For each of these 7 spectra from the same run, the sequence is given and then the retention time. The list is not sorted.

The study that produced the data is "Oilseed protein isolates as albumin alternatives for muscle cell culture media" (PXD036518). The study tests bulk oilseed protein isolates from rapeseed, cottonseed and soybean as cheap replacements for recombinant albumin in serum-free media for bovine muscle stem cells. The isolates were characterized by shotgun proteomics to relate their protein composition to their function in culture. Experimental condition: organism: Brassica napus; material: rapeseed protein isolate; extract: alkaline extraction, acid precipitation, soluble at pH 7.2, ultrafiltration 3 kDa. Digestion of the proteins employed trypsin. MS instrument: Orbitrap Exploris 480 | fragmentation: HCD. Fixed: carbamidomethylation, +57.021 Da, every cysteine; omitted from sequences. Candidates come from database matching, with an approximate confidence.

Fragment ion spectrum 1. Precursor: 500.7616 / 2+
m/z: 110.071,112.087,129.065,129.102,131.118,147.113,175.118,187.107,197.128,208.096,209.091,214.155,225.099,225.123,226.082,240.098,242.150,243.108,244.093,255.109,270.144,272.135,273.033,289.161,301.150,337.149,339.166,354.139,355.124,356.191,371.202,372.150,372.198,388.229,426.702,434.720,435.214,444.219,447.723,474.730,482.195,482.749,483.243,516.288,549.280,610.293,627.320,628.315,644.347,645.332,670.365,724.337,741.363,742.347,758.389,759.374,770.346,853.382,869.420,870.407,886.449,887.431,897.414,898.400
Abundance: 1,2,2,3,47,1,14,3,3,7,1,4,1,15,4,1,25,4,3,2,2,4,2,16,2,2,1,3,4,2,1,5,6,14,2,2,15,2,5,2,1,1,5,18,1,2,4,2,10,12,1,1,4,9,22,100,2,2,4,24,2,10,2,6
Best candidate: LQNQ[Deamidated]QVNR (prob. 0.90) / LQN[Deamidated]QQVNR (prob. 0.05)
Marked peaks (top candidate): imm(R-NH3) at 112.087; y1 at 175.118; a2 at 214.155; b2-NH3 at 225.123; b2 at 242.150; int QN at 243.108; int NQ[Deamidated] at 244.093; y2-NH3 at 272.135; y2 at 289.161; b3-NH3 at 339.166; b3 at 356.191; y3-NH3 at 371.202; int QNQ[Deamidated] at 372.150; y3 at 388.229; y7^2 at 444.219; y4 at 516.288; y5 at 645.332; y6-NH3 at 742.347; y6 at 759.374; y7-NH3 at 870.407; y7 at 887.431
RT (min): 29.5

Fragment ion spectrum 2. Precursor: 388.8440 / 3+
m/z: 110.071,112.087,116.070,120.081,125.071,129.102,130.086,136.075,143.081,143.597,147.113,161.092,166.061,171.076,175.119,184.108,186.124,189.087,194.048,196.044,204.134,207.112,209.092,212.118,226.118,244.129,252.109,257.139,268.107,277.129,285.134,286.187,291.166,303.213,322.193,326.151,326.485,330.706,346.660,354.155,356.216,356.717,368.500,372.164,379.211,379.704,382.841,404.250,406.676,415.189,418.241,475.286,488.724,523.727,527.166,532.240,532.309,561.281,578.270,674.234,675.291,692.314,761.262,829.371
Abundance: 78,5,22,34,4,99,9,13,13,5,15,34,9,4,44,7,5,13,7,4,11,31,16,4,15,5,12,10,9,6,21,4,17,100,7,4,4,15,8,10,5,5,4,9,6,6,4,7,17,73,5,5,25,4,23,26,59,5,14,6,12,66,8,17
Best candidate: TSFHNCDKR (prob. 0.99)
Marked peaks: imm(H) at 110.071; imm(R-NH3) at 112.087; imm(F) at 120.081; y2-NH3^2 at 143.597; a2 at 161.092; b2-H2O at 171.076; y1 at 175.119; b2 at 189.087; int DK at 244.129; int HN at 252.109; int FH-CO at 257.139; y6^3 at 277.129; int FH at 285.134; y2-NH3 at 286.187; y2 at 303.213; y7^3 at 326.151; y7^3+i at 326.485; y5^2 at 346.660; int SFH-H2O at 354.155; int SFH at 372.164; prec-H2O^3 at 382.841; y6-NH3^2 at 406.676; y6^2 at 415.189; y3 at 418.241; y7^2 at 488.724; y8-NH3^2 at 523.727; int HNCD at 527.166; y8^2 at 532.240; y4 at 578.270; y5-NH3 at 675.291; y5 at 692.314; y6 at 829.371
RT (min): 15.2

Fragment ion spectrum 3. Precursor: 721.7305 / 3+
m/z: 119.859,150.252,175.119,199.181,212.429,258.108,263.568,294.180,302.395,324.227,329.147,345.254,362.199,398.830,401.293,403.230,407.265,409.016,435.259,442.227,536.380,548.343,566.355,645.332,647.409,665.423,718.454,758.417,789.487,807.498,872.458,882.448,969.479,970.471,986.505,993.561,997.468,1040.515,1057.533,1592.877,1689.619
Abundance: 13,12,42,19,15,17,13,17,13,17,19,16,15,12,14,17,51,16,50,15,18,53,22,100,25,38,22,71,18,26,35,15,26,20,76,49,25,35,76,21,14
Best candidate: EPLILVAAADIANNLNQLDR (prob. 0.99)
Marked peaks: y1 at 175.119; int AAD at 258.108; int PLI at 324.227; int AAAD at 329.147; y3 at 403.230; b4-H2O at 435.259; int PLILV at 536.380; b5-H2O at 548.343; b5 at 566.355; y5 at 645.332; b6-H2O at 647.409; b6 at 665.423; b7-H2O at 718.454; y6 at 758.417; b8-H2O at 789.487; b8 at 807.498; y7 at 872.458; y8-NH3 at 969.479; y8 at 986.505; b10 at 993.561; y9-NH3 at 1040.515; y9 at 1057.533
RT (min): 70.8

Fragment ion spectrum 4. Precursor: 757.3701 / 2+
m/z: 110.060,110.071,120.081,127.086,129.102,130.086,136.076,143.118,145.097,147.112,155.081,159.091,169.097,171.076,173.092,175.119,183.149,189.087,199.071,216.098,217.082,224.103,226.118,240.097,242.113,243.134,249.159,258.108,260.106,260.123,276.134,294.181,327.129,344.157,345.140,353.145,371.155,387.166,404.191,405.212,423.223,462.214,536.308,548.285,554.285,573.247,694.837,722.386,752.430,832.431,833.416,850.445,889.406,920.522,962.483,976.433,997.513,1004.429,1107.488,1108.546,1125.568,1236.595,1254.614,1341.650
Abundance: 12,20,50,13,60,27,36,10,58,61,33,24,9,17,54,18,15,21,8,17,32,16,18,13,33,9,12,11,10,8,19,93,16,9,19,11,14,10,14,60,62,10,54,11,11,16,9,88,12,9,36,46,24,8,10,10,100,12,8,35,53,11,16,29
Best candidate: ATSQ[Deamidated]QFQWIEFK (prob. 0.99)
Marked peaks: imm(F) at 120.081; y1-H2O at 129.102; y1-NH3 at 130.086; a2 at 145.097; y1 at 147.112; b2-H2O at 155.081; imm(W) at 159.091; int TS-H2O at 171.076; b2 at 173.092; int TS at 189.087; int SQ[Deamidated]-H2O at 199.071; int SQ[Deamidated] at 217.082; b3-H2O at 242.113; int IE at 243.134; int Q[Deamidated]Q at 258.108; b3 at 260.123; int QF at 276.134; y2 at 294.181; int SQ[Deamidated]Q-H2O at 327.129; int SQ[Deamidated]Q at 345.140; b4-H2O at 371.155; int QFQ at 404.191; y3-H2O at 405.212; y3 at 423.223; int FQW at 462.214; y4 at 536.308; y8-H2O^2 at 554.285; y5 at 722.386; y6-H2O at 832.431; y6-NH3 at 833.416; y6 at 850.445; y7 at 997.513; y8-NH3 at 1108.546; y8 at 1125.568; y9-H2O at 1236.595; y9 at 1254.614; y10 at 1341.650
RT (min): 55.3

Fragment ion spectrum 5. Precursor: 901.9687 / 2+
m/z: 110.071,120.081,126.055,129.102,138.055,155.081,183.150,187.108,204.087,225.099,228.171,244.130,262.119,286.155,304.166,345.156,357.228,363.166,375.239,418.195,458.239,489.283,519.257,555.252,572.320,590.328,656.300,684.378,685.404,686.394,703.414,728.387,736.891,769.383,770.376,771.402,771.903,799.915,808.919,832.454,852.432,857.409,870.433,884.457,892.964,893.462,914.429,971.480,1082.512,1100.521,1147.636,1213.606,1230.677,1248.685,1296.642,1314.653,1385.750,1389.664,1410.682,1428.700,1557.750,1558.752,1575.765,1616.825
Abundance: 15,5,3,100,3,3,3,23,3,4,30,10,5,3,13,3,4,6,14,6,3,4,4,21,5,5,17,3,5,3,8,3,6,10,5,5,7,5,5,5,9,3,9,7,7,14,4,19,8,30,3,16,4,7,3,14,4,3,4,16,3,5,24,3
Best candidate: VKFNTIETTLTHSSGPA (prob. 0.99)
Marked peaks: imm(H) at 110.071; imm(F) at 120.081; int GP at 155.081; y2 at 187.108; int HS at 225.099; b2 at 228.171; y3 at 244.130; int FN at 262.119; int FNT-H2O at 345.156; b3-H2O at 357.228; int FNT at 363.166; b3 at 375.239; y5 at 418.195; b4 at 489.283; y6 at 555.252; b5-H2O at 572.320; b5 at 590.328; y7 at 656.300; b6-H2O at 685.404; b6-NH3 at 686.394; b6 at 703.414; b13^2 at 736.891; y8 at 769.383; b14-H2O^2 at 771.402; b14-H2O^2+i at 771.903; b15-H2O^2 at 799.915; b15^2 at 808.919; b7 at 832.454; y16^2 at 852.432; y9 at 870.433; prec-H2O^2 at 892.964; prec-NH3^2 at 893.462; y10 at 971.480; y11-H2O at 1082.512; y11 at 1100.521; b10 at 1147.636; y12 at 1213.606; b11-H2O at 1230.677; b11 at 1248.685; y13-H2O at 1296.642; y13 at 1314.653; b12 at 1385.750; y14-H2O at 1410.682; y14 at 1428.700; y15-H2O at 1557.750; y15-NH3 at 1558.752; y15 at 1575.765; b15 at 1616.825
RT (min): 43.4

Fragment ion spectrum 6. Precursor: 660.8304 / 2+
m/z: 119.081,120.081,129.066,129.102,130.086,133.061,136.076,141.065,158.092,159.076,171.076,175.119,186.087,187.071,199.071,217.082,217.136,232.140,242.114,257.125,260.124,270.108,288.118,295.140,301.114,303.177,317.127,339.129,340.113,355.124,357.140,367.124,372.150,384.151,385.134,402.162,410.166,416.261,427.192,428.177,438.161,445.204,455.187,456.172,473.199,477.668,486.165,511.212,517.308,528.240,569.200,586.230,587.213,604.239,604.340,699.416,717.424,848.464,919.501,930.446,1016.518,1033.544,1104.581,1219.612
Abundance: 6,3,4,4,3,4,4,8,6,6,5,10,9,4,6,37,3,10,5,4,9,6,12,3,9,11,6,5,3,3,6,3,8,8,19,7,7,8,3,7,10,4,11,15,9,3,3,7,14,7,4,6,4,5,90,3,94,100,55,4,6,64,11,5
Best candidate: TN[Deamidated]ANAMISTLAGR (prob. 0.99)
Marked peaks: int AG at 129.066; y1-NH3 at 158.092; int N[Deamidated]A-CO at 159.076; y1 at 175.119; int AN at 186.087; int N[Deamidated]A at 187.071; b2-H2O at 199.071; b2 at 217.082; y2 at 232.140; int ANA at 257.125; a3 at 260.124; b3-H2O at 270.108; b3 at 288.118; int N[Deamidated]AN at 301.114; y3 at 303.177; int NAM at 317.127; int N[Deamidated]ANA at 372.150; b4-H2O at 384.151; b4-NH3 at 385.134; b4 at 402.162; y4 at 416.261; a5 at 445.204; b5-H2O at 455.187; b5-NH3 at 456.172; b5 at 473.199; y5 at 517.308; b6-H2O at 586.230; b6-NH3 at 587.213; b6 at 604.239; y6 at 604.340; y7-H2O at 699.416; y7 at 717.424; y8 at 848.464; y9 at 919.501; y10-NH3 at 1016.518; y10 at 1033.544; y11 at 1104.581; y12 at 1219.612
RT (min): 54.1

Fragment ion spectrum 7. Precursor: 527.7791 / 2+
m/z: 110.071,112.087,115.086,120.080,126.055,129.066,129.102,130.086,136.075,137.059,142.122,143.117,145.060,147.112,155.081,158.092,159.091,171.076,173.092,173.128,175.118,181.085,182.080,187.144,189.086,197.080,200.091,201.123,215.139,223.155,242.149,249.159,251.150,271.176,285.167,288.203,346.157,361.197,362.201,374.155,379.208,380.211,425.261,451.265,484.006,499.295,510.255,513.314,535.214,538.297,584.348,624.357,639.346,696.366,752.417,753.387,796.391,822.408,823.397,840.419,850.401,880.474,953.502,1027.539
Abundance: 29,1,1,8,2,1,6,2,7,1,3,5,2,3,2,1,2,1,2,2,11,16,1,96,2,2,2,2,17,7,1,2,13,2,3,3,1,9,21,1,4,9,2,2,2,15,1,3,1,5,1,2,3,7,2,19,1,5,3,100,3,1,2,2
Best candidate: TLSGGTSYLR (prob. 0.99)
Marked peaks: imm(R-NH3) at 112.087; imm(Y) at 136.075; int SG at 145.060; y1-NH3 at 158.092; int TS-H2O at 171.076; int LS-CO at 173.128; y1 at 175.118; a2 at 187.144; int TS at 189.086; int LS at 201.123; b2 at 215.139; y2-NH3 at 271.176; y2 at 288.203; y3 at 451.265; y4 at 538.297; y5 at 639.346; y6 at 696.366; y7 at 753.387; y8-H2O at 822.408; y8-NH3 at 823.397; y8 at 840.419; y9 at 953.502
RT (min): 36.9